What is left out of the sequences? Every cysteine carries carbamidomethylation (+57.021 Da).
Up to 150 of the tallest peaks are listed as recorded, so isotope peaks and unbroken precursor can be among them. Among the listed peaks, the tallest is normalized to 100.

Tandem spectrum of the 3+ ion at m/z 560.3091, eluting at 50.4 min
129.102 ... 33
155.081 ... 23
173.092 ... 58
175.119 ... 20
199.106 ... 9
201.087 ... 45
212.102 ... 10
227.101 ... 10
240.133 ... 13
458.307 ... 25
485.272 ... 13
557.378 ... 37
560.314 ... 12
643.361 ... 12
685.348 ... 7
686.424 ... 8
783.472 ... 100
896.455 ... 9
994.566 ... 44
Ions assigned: 175.119 y1 +R; 458.307 y4 +ALV; 557.378 y5 +V; 686.424 y6 +E; 783.472 y7 +P; 994.566 y9 +PN; 201.087 b2 +AE; 685.348 b6; 896.455 b8 +PN; 173.092 a2; 199.106 int. PE-CO; 212.102 int. NP; 227.101 int. PE; 485.272 int. LEKN
Matches:
* AELEKNPNPEVALVR	almost certain
Modified residues: none
Elemental formula: C73H123N21O24
Theoretical neutral mass: 1677.9050 Da
Precursor error: +0.3 ppm
Intensity explained: 81%
Bond coverage: 7 of 14
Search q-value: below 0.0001
Neutral mass: 1677.905 Da
Stretches of unproven order: A1-E2, L3-N6, P7-N8, A12-V14

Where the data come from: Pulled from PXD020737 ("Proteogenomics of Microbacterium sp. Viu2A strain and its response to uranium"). The biological material was derived from Microbacterium sp. Conditions of this sample: strain: Viu2A. Digestion was done with trypsin. MS used: Q Exactive HF.